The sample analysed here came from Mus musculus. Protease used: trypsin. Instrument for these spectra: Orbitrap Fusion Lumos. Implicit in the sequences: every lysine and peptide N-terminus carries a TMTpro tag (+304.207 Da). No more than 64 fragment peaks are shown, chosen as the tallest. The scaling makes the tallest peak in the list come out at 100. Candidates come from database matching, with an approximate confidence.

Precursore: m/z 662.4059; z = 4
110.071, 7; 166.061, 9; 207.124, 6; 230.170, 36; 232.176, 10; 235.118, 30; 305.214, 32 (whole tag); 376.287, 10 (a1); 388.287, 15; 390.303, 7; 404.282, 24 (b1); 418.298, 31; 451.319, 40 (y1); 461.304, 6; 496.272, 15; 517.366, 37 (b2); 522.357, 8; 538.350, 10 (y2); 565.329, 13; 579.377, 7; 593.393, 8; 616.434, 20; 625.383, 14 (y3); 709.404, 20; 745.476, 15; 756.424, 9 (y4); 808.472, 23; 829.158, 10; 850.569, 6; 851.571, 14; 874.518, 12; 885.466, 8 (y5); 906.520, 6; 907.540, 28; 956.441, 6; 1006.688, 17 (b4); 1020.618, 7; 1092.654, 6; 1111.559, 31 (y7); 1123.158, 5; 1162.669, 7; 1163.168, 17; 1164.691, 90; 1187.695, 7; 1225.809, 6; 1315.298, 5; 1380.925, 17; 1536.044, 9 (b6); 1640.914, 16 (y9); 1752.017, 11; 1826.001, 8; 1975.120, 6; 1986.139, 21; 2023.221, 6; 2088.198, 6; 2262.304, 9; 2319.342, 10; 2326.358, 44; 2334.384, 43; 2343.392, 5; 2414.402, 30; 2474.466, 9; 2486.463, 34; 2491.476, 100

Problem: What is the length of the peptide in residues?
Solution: Residues: 13.

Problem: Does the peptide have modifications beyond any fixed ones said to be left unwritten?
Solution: None.

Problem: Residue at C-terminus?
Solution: Lysine, symbol K.

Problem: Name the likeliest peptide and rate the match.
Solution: VLGKPKPEEMSSK (0.99)

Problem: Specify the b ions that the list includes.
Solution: b1, b2, b4 and b6.